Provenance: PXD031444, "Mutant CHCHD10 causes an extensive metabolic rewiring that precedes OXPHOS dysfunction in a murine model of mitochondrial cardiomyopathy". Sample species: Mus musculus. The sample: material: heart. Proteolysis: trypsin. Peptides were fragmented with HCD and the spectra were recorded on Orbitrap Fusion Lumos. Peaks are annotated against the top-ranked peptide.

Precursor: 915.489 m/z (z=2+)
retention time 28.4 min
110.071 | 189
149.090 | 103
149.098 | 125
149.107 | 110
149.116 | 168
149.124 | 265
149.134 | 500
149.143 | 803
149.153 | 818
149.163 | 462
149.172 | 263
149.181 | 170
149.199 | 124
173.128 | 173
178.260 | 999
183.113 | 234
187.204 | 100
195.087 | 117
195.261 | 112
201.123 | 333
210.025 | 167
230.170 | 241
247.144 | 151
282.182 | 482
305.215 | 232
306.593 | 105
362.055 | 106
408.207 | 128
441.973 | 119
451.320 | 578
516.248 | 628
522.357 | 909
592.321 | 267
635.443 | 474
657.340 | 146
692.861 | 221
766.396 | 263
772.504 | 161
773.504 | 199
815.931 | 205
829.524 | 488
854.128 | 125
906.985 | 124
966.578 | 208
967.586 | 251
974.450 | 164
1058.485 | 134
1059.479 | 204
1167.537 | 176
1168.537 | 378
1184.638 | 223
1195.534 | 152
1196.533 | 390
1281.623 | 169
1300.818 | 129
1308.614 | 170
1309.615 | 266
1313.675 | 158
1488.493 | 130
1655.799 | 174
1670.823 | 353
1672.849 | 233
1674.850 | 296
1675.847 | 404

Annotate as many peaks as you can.
  110.071 Imm-H
  173.128 a(2)
  183.113 b(2)-H2O
  201.123 b(2)
  282.182 b(3)-H2O
  305.215 tag ion
  451.320 y(1)
  522.357 y(2)
  592.321 y(8) 2+
  635.443 y(3)
  772.504 y(4)
  829.524 y(5)
  906.985 parent-NH3 2+
  966.578 y(6)
  967.586 y(6) isotope
  1058.485 b(10)
  1167.537 a(11)
  1195.534 b(11)
  1308.614 b(12)
  1309.615 b(12) isotope

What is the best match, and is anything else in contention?
VTVFAEGC[+57.0215]HGHLAK[+304.2071] 0.99

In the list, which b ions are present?
b2, b10, b11 and b12.

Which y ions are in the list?
y1, y2, y3, y4, y5, y6 and y8.

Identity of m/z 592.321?
Assignment for m/z 592.321: y(8) 2+, i.e. the last 8 residues (GCHGHLAK), charge 2+.

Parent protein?
Electron transfer flavoprotein-ubiquinone oxidoreductase, mitochondrial (Etfdh, Q921G7), residues 240 to 253.